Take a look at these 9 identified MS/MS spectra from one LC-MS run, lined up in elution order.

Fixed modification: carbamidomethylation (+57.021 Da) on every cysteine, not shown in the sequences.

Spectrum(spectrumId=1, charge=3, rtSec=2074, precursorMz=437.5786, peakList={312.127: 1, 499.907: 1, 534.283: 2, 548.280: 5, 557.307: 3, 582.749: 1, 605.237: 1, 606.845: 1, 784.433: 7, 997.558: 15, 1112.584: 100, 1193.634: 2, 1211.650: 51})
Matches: {"VVDGRPGPSLGTR": "90%"}
Precursor mass error: +2.8 ppm
Bonds covered: 4 of 12
Annotated peaks:
548.280	y11-NH3^2
784.433	y8
997.558	y10
1112.584	y11
1193.634	y12-H2O
1211.650	y12

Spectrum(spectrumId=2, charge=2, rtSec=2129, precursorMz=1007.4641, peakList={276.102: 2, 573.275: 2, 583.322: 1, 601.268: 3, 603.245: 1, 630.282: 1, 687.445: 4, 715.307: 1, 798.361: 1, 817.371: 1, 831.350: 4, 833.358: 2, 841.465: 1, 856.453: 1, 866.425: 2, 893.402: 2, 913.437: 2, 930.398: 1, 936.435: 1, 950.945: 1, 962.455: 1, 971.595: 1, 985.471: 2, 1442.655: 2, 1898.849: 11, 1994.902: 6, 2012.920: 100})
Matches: {"VEQQSSGDPTAGQKPVECP": "90%"}
Precursor mass error: +1.3 ppm
Bonds covered: 7 of 18
Annotated peaks:
276.102	y2
601.268	y5
831.350	b8
893.402	y17^2
985.471	y9
1442.655	y14
1898.849	b18

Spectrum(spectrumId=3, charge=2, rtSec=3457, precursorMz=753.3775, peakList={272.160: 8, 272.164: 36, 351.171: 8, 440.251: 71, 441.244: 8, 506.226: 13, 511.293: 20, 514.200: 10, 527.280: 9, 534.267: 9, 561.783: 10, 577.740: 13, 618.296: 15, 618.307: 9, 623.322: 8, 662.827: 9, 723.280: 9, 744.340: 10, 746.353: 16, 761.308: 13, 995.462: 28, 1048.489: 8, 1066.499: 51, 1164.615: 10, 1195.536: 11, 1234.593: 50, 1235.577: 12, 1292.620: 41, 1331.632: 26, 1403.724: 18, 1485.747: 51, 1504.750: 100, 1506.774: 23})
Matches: {"LHAMGLDEQAPAPVG": "90%"}
Precursor mass error: +4.0 ppm
Bonds covered: 5 of 14
Annotated peaks:
272.160	y3
440.251	y5
511.293	y6
623.322	b6
995.462	b9
1048.489	b10-H2O
1066.499	b10
1234.593	b12
1331.632	b13

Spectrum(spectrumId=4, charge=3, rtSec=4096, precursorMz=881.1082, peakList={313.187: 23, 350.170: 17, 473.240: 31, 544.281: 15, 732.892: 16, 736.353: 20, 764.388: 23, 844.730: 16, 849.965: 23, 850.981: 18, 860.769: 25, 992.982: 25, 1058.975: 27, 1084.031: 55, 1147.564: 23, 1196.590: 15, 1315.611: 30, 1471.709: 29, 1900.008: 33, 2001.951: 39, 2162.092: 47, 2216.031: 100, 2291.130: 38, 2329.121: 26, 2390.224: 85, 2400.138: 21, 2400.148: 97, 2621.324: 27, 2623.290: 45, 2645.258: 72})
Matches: {"LQAIVDSAEKDGVHFDQMIAPDNK": "90%"}
Precursor mass error: +6.6 ppm
Bonds covered: 10 of 23
Annotated peaks:
313.187	b3
473.240	y4
544.281	y5
736.353	y13^2
992.982	b18^2
1058.975	y19^2
1315.611	y11
1471.709	y13
2001.951	y18
2216.031	y20
2329.121	y21
2400.148	y22

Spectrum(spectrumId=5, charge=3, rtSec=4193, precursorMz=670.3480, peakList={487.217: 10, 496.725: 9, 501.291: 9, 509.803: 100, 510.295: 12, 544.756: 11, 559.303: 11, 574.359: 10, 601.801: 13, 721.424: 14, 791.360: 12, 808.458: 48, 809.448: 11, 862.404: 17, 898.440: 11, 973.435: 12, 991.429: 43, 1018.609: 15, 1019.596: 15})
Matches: {"ASKPYEDAEPLSFSQVLK": "90%"}
Precursor mass error: +3.4 ppm
Bonds covered: 7 of 17
Annotated peaks:
487.217	b9-H2O^2
501.291	y9-NH3^2
509.803	y9^2
544.756	b10^2
574.359	y5
721.424	y6
791.360	b7
808.458	y7
862.404	b8
973.435	b9-H2O
991.429	b9
1018.609	y9

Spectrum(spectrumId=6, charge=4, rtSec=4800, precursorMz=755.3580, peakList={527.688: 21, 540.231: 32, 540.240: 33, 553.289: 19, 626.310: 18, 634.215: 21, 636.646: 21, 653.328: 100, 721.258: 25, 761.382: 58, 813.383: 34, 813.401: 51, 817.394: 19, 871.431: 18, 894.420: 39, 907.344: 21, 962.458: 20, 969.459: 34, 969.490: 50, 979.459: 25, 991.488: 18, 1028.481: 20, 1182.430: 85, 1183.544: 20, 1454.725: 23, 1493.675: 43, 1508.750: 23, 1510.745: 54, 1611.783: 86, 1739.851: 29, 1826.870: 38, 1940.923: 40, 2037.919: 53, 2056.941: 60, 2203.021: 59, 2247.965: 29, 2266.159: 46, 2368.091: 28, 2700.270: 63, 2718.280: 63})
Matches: {"GGGEPAAIYFDNSQTGWYLGMDKDGQLK": "90%"}
Precursor mass error: +5.4 ppm
Bonds covered: 11 of 27
Annotated peaks:
540.240	b7
653.328	b8
962.458	y17-NH3^2
991.488	y9
1028.481	y18^2
1183.544	y20^2
1510.745	y13
1611.783	y14
1739.851	y15
1826.870	y16
1940.923	y17
2037.919	y18-H2O
2203.021	y19
2700.270	y24-H2O
2718.280	y24

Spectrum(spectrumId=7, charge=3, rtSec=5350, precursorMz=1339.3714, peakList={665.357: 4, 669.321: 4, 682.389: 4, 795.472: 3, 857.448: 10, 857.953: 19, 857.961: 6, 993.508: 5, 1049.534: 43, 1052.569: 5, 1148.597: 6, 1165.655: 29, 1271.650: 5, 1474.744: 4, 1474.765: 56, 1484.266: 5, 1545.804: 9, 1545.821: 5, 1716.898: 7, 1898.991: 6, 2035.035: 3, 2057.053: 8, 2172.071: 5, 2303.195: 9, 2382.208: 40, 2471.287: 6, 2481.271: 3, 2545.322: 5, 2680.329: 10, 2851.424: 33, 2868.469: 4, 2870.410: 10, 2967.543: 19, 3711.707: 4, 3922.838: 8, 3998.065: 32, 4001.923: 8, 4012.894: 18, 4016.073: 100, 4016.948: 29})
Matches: {"AQLGLAQLQEIPADSVPLDASGQPAAPSAAVPSSTQLNFR": "90%"}
Precursor mass error: +6.8 ppm
Bonds covered: 15 of 39
Annotated peaks:
665.357	b7-NH3
682.389	b7
795.472	b8
857.448	y17^2
857.953	y17^2 13C
993.508	y20^2
1049.534	y9
1052.569	b10
1148.597	y10
1165.655	b11
1474.765	y14
1545.804	y15
1898.991	y19
2057.053	y21
2172.071	y22
2303.195	b23
2382.208	y24
2471.287	b25
2481.271	y25
2851.424	y29
2868.469	b30
2967.543	b31
4016.073	precursor

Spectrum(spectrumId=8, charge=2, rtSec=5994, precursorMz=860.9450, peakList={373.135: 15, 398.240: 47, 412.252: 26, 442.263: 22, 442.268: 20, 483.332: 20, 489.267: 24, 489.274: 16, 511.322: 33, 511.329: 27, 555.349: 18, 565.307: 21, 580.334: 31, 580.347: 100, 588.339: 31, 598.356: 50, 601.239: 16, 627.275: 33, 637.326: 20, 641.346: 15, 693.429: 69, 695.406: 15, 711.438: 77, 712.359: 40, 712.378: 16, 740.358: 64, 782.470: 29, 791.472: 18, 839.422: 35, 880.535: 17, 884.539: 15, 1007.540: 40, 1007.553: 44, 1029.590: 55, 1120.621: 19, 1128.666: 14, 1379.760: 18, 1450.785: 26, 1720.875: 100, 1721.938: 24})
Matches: {"LDDEQLTDLLNYLR": "90%"}
Precursor mass error: +4.4 ppm
Bonds covered: 4 of 13
Annotated peaks:
565.307	y4
601.239	b5
791.472	y6
1007.553	y8
1120.621	y9
1720.875	precursor
Likely interfering peptide: IVNAISLPAQSAGNLVAGVTIVQLTQ, 3+, precursor 859.82. Ions: b4 398.240, y4 489.267, b5 511.322, b6 598.356, b7 711.438, y10 1029.590

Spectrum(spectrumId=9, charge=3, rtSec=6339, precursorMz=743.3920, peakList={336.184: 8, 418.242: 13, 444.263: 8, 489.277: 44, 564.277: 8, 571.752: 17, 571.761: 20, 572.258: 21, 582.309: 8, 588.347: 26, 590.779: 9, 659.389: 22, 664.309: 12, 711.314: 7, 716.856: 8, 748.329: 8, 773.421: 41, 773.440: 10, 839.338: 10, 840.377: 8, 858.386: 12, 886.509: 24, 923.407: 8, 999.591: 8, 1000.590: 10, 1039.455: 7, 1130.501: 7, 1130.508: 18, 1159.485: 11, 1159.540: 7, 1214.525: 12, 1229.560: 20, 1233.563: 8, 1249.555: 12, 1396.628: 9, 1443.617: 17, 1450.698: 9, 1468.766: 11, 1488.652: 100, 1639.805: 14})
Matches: {"ITCTNGTPIDGVLINAVASVGR": "90%"}
Precursor mass error: -4.0 ppm
Bonds covered: 9 of 21
Annotated peaks:
418.242	y4
489.277	y5
572.258	b5-H2O
588.347	y6
659.389	y7
748.329	b7
773.421	y8
886.509	y9
999.591	y10
1130.508	b11
1229.560	b12

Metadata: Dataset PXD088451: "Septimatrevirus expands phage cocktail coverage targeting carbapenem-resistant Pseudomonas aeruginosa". The digestion used trypsin. The instrument was timsTOF HT.